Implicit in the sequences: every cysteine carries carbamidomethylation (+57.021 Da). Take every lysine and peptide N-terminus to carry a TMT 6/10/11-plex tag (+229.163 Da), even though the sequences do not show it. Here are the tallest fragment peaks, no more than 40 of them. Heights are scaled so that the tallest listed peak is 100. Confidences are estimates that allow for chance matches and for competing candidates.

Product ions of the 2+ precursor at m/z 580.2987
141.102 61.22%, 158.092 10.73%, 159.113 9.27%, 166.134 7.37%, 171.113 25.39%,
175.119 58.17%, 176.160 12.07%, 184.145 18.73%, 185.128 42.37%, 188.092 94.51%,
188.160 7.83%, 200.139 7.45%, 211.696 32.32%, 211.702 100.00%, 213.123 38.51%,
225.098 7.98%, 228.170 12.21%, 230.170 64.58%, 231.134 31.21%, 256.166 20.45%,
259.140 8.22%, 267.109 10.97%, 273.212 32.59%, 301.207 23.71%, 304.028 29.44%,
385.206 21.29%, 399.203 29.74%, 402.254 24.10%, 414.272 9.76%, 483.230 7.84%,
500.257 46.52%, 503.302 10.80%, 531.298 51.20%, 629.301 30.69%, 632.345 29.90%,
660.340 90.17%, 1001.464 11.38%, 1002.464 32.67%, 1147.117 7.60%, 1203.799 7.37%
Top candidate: ATEEHSTR
Conf.: 0.99
Modifications: only the fixed ones
Molecular formula: C44[13C]4H79N14[15N]O18
Monoisotopic mass: 1158.5832 Da
Precursor error: -0.3 ppm
Protein's organism: Mus musculus
Peaks accounted for: 158.092 (y(1)-NH3), 175.119 (y(1)), 230.170 (intact tag), 259.140 (y(2)-NH3), 273.212 (a(1)), 301.207 (b(1)), 399.203 (b(5)++), 402.254 (b(2)), 483.230 (y(4)-NH3), 500.257 (y(4)), 503.302 (a(3)), 531.298 (b(3)), 629.301 (y(5)), 632.345 (a(4)), 660.340 (b(4))

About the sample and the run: Taxon: Mus musculus. Liver lysed in urea/CHAPS buffer, desalted, TMT-10-plex labelled; nano-UPLC (C18, 150 min gradient) on Q Exactive HF; search against mouse UniProt in ProteomeDiscoverer 2.2. Recorded for this sample: material: liver. Proteins were digested with trypsin. Measurements were performed with Q Exactive HF as the instrument.